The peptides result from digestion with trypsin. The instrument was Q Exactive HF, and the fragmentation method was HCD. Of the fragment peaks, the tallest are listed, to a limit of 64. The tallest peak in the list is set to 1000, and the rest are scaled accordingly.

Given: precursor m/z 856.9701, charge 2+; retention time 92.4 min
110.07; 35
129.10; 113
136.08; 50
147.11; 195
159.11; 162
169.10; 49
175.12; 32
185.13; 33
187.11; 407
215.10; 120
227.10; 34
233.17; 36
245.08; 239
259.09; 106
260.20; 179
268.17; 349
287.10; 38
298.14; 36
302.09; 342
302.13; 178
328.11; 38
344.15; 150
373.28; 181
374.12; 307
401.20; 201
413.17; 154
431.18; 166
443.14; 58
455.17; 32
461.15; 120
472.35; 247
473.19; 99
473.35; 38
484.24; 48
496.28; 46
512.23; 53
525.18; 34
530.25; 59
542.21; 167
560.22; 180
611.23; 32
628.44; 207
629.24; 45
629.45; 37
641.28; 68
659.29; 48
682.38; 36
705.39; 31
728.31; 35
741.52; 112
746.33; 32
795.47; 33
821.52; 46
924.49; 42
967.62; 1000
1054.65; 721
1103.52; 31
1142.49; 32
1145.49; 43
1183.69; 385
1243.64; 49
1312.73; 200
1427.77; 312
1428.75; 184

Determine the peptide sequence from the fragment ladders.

With m/z 856.9701 and charge 2+, the precursor has a neutral mass of 1711.926 Da.

y ladder, starting at 19.018 for water plus a proton, read from the C-terminus:
y1 147.11: +128.09 = K
y2 260.20: +113.09 = L/I
y3 373.28: +113.08 = L/I
y4 472.35: +99.07 = V
y? 628.44: +156.09 = a gap that may be R, or G + V (this step gives no order)
y? 741.52: +113.08 = L/I
y? 967.62: +226.10 = a gap that may be E + P (this step gives no order)
y? 1054.65: +87.03 = S
y? 1183.69: +129.04 = E
y? 1312.73: +129.04 = E
y? 1427.77: +115.04 = D
From: last y ion; to: whole peptide (MH+); difference: 285.16 = a gap that may be E + R, or V + W (this step gives no order)

b-ion series, N-terminus onward, starting at 1.007 (a proton):
b2 187.11: +186.10 = a gap that may be S + V (this step gives no order)
b4 401.20: +214.09 = a gap that may be D + V (this step gives no order)
b5 530.25: +129.05 = E
b6 659.29: +129.04 = E
b7 746.33: +87.04 = S

Given the precursor mass, the b ion at 187.11 and the y ion at 1427.77 break bonds that are 99.06 apart: V

These steps get as far as <186.10>VDEES<226.10>L<156.09>VLLK, leaving the gaps open. L = Leu or Ile.

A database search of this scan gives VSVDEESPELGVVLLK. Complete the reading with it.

VS weighs 186.100, for the gap of 186.10.
PE weighs 226.095, for the gap of 226.10.
GV weighs 156.090, for the gap of 156.09.
The whole peptide comes to 1711.924 Da, against 1711.926 measured.

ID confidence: 0.99
What each peak is:
- 129.10: y1-H2O
- 147.11: y1
- 159.11: a2
- 169.10: b2-H2O
- 187.11: b2
- 215.10: internal VD
- 227.10: internal PE
- 245.08: internal DE
- 259.09: internal EE
- 260.20: y2
- 268.17: b3-H2O
- 302.13: internal SVD
- 344.15: internal VDE
- 373.28: y3
- 374.12: internal DEE
- 401.20: b4
- 431.18: internal SVDE
- 461.15: internal DEES
- 472.35: y4
- 473.19: internal VDEE
- 496.28: internal PELGV
- 512.23: b5-H2O
- 530.25: b5
- 628.44: y6
- 641.28: b6-H2O
- 659.29: b6
- 705.39: y13-H2O++
- 728.31: b7-H2O
- 741.52: y7
- 746.33: b7
- 967.62: y9
- 1054.65: y10
- 1183.69: y11
- 1312.73: y12
- 1427.77: y13